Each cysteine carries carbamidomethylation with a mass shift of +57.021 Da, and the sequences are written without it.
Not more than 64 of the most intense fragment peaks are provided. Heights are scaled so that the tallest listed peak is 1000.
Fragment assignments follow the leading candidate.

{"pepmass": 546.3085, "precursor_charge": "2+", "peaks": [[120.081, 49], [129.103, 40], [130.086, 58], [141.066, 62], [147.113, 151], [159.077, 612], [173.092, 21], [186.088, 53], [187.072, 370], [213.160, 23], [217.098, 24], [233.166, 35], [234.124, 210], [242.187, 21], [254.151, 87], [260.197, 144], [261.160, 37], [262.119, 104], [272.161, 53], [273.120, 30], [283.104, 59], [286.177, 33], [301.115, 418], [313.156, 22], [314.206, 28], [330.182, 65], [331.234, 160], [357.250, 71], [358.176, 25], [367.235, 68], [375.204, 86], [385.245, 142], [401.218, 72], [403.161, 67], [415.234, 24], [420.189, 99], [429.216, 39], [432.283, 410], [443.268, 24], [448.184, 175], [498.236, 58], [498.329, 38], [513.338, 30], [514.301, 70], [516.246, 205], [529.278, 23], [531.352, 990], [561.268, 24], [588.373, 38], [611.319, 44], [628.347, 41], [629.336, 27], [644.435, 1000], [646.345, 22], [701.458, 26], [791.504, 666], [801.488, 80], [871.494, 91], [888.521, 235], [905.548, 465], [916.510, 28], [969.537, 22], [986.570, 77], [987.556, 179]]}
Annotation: 147.113 y_1 +K | 260.197 y_2 +I | 331.234 y_3 +A | 432.283 y_4 +T | 531.352 y_5 +V | 644.435 y_6 +I | 791.504 y_7 +F | 905.548 y_8 +N | 187.072 b_2 +DA | 301.115 b_3 +N | 448.184 b_4 +F | 561.268 b_5 +I | 129.103 y_1-H2O | 130.086 y_1-NH3 | 242.187 y_2-H2O | 314.206 y_3-NH3 | 513.338 y_5-H2O | 888.521 y_8-NH3 | 283.104 b_3-H2O | 159.077 a_2 | 273.120 a_3 | 420.189 a_4 | 173.092 int(TA) | 186.088 int(AN) | 213.160 int(IV) | 233.166 int(FI-CO) | 234.124 int(NF-CO) | 254.151 int(VTA-H2O) | 261.160 int(FI) | 262.119 int(NF) | 272.161 int(VTA) | 286.177 int(TAI) | 375.204 int(NFI) | 385.245 int(IVTA) | 120.081 F immonium
Interpretation: DANFIVTAIK [0.99]
PTMs: none
Molecular formula: C50H82N12O15
Monoisotopic mass: 1090.6023 Da
Precursor mass error: +0.2 ppm
Share of listed intensity explained: 81%
Protein: Ice-structuring glycoprotein-like isoform X1 (LOC113507722, A0A7E5WZZ1)
Position in protein: 101-110
Organism: Trichoplusia ni
Precursor neutral mass: 1090.602 Da
Residues the ladder does not order: D1-A2

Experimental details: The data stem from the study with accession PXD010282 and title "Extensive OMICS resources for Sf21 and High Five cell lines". Organisms in this study: Spodoptera frugiperda and Trichoplusia ni. Conditions of this sample: strain: High Five; material: cells; extract: tryptic peptides, high pH reversed-phase prefractionated; method: MaxQuant Andromeda peak list, HCD FTMS. Cleavage enzyme: trypsin. Where isotope peaks gave a fragment's charge, it was converted to its singly charged m/z.